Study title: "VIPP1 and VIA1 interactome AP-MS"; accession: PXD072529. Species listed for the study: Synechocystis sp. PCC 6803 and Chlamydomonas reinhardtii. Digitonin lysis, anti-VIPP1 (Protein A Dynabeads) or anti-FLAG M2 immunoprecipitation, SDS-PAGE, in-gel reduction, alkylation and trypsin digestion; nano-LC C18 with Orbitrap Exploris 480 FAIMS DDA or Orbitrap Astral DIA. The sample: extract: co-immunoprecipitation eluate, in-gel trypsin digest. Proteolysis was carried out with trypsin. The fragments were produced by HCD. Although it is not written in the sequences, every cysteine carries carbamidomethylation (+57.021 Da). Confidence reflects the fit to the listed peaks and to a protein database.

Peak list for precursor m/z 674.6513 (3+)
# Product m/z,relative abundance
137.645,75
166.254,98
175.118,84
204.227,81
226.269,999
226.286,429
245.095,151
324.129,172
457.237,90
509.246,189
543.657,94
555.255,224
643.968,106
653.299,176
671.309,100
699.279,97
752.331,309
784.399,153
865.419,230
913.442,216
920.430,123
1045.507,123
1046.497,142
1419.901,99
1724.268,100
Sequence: EGHVFTIEPM[+15.9949]INEGSW[+3.9949]R
Estimated confidence: fairly high, 85%
Elemental formula: C88H132N24O29S | Theoretical neutral mass: 2020.9313 Da | Explained intensity: 42% | Bonds covered: 8 of 16 | Species: Chlamydomonas reinhardtii
Matched peaks: [(175.118, "y1"), (324.129, "b3"), (509.246, "y4"), (555.255, "y9++"), (653.299, "b6-H2O"), (671.309, "b6"), (752.331, "y6"), (784.399, "b7"), (865.419, "y7"), (913.442, "b8"), (1045.507, "y9-CH4SO")]